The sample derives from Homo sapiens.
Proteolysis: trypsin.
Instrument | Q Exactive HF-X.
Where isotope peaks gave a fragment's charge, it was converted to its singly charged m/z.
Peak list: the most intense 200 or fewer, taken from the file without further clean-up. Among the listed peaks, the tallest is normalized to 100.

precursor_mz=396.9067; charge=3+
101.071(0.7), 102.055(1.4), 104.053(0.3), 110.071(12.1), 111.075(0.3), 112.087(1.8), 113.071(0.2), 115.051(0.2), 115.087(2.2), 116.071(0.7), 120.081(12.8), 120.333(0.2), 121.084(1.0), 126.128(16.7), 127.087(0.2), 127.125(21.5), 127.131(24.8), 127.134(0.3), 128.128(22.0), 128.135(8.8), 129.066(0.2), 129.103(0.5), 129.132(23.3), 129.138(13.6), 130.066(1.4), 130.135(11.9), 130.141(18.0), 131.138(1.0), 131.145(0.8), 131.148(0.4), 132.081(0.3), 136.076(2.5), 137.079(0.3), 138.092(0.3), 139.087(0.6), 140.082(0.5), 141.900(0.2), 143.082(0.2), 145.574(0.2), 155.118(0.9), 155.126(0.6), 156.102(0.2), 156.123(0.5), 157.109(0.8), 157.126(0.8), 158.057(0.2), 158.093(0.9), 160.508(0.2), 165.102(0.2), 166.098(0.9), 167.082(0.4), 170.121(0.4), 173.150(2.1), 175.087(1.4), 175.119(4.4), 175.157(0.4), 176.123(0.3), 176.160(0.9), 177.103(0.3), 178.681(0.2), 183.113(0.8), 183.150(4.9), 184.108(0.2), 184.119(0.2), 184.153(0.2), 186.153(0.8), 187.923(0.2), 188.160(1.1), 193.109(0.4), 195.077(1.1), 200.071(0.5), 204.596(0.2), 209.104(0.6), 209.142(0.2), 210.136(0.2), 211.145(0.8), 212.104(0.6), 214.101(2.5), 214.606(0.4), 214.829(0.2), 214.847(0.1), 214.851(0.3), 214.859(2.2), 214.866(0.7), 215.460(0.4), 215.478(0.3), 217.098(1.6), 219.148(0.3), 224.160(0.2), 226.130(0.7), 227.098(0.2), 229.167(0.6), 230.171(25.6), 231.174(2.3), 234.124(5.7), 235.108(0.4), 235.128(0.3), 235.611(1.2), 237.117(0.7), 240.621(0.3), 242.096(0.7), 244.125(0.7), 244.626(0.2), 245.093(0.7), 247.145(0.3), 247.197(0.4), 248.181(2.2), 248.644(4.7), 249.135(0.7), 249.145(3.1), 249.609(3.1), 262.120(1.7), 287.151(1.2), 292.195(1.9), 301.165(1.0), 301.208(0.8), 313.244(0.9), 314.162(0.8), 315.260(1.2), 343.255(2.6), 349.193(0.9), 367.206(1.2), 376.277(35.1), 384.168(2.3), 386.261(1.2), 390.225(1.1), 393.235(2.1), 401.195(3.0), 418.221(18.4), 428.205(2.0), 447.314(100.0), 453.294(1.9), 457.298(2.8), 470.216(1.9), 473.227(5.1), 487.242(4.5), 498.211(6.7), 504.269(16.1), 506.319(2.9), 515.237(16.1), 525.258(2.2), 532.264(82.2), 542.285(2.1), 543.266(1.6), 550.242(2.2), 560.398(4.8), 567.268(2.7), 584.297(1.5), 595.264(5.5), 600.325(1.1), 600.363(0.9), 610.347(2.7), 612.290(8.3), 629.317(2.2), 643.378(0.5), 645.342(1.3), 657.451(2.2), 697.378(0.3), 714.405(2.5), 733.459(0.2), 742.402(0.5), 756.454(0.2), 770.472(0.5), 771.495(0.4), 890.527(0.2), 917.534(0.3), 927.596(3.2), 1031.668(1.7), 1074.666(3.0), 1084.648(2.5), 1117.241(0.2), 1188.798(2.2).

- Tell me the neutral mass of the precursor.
  Neutral mass = 3 × (m/z − 1.00728) = 1187.698 Da.

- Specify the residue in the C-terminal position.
  Residue: lysine (K).

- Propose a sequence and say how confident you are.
  1) NFRNPLAK(+229.16): 0.99

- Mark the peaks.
  112.087 -> imm R-NH3, 120.081 -> imm F, 121.084 -> imm F isotope, 126.128 -> reporter ion, 127.125 -> reporter ion, 127.131 -> reporter ion, 127.134 -> reporter ion, 128.128 -> reporter ion, 128.135 -> reporter ion, 129.132 -> reporter ion, 129.138 -> reporter ion, 130.135 -> reporter ion, 130.141 -> reporter ion, 131.138 -> reporter ion, 131.145 -> reporter ion, 131.148 -> reporter ion, 183.150 -> int PL-CO, 184.108 -> int NP-CO, 184.153 -> int PL-CO isotope, 211.145 -> int PL, 212.104 -> int NP, 224.160 -> y2 2+, 230.171 -> whole tag, 231.174 -> whole tag isotope, 234.124 -> a2, 235.128 -> a2 isotope, 245.093 -> b2-NH3, 262.120 -> b2, 376.277 -> y1, 390.225 -> a3, 401.195 -> b3-NH3, 418.221 -> b3, 447.314 -> y2, 504.269 -> a4, 515.237 -> b4-NH3, 532.264 -> b4, 560.398 -> y3, 612.290 -> b5-NH3, 629.317 -> b5, 657.451 -> y4, 714.405 -> a6, 742.402 -> b6, 771.495 -> y5, 927.596 -> y6, 1074.666 -> y7

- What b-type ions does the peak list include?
  b2, b3, b4, b5 and b6.

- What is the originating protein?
  Alpha-enolase (ENO1, P06733), residues 427 to 434.

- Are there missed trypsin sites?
  Cleavage did not occur after R3; the total is 1.